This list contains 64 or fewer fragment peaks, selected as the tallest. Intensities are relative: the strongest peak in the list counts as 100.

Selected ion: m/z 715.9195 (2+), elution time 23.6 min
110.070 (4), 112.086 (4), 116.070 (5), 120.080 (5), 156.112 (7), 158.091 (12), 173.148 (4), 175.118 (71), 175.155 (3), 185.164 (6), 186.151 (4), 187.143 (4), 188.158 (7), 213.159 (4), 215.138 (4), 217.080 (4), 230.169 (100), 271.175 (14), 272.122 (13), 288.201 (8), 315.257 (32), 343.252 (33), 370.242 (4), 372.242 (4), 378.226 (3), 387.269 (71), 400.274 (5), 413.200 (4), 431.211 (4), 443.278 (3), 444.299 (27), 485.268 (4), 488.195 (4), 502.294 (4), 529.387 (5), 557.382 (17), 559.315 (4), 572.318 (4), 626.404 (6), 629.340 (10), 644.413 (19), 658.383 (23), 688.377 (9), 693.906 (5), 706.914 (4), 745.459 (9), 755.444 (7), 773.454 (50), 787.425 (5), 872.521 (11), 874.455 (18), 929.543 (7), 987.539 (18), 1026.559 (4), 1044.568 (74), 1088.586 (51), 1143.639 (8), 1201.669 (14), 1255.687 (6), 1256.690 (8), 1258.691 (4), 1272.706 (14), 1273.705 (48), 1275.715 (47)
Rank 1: [TMT6plex]-ITLSQ[Deamidated]VGDVLR
Match probability: 99%
Modified residues: a TMT 6/10/11-plex tag on the N-terminus and deamidation on Q5
Precursor error: -6.9 ppm
Cleavages seen: 10 of 10
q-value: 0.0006
Stretches of unproven order: none
Identified fragments: 112.086 Imm-R-NH3 | 158.091 y1-NH3 | 175.118 y1 | 185.164 internal VL-CO | 187.143 internal TL-CO | 213.159 internal VL | 215.138 internal TL | 217.080 internal SQ[Deamidated] | 230.169 cleaved tag | 271.175 y2-NH3 | 272.122 internal VGD | 288.201 y2 | 315.257 a1 | 343.252 b1 | 370.242 y3-NH3 | 387.269 y3 | 431.211 internal TLSQ[Deamidated] | 444.299 b2 | 485.268 y4-NH3 | 502.294 y4 | 529.387 a3 | 557.382 b3 | 559.315 y5 | 626.404 b4-H2O | 644.413 b4 | 658.383 y6 | 706.914 precursor-H2O++ | 745.459 a5 | 755.444 b5-H2O | 773.454 b5 | 787.425 y7 | 872.521 b6 | 874.455 y8 | 929.543 b7 | 987.539 y9 | 1026.559 b8-H2O | 1044.568 b8 | 1088.586 y10 | 1143.639 b9

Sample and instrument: Proteins were cut into peptides with trypsin. Fragmentation technique: HCD.